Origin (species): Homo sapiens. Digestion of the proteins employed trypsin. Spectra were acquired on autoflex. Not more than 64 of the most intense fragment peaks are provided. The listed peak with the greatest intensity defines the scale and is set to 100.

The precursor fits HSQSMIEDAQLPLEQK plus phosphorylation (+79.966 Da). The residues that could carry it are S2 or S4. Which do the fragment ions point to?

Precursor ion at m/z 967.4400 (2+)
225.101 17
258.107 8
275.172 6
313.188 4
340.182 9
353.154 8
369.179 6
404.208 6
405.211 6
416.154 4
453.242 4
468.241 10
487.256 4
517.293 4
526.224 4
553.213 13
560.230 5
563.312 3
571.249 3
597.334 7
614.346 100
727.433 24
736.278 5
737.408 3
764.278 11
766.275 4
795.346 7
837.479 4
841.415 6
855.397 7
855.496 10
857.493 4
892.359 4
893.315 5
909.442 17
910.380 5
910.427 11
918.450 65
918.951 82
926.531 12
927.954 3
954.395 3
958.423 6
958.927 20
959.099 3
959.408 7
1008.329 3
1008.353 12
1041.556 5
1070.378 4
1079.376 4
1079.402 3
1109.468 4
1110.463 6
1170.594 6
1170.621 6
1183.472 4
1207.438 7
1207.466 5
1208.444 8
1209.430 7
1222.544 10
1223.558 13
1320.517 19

S4 is the modified position, so the peptide reads HSQS[+79.9663]MIEDAQLPLEQK. Placement on S4 fits b2 at 225.101, b3 at 353.154 and y14^2 at 855.397; placement on S2 does not.

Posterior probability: 99%
Matched peaks: y5 (614.346), p-H3PO4^2 M+1 (918.951), p-H3PO4^2 (918.450), y6 (727.433), p-NH3^2 (958.927), b11 (1320.517), b2 (225.101), b5-H3PO4 (553.213), y8 (926.531), b8 (1008.353), b6 (764.278), internal-PLEQ (468.241), y7 (855.496), b11-H3PO4 (1222.544), b10 M+1 (1208.444), b3 (353.154), internal-EQ (258.107), b10 (1207.438), y5-NH3 (597.334), y14^2 (855.397), b7-H3PO4 (795.346), y10 (1170.594), y2 (275.172), p-H2O^2 (958.423), y3 (404.208), b7 (893.315), y9 (1041.556), a6 (736.278), b8-H3PO4 (910.380), b9 (1079.376), y7-H2O (837.479), b10-H3PO4 (1109.468), y4 (517.293), internal-AQL (313.188)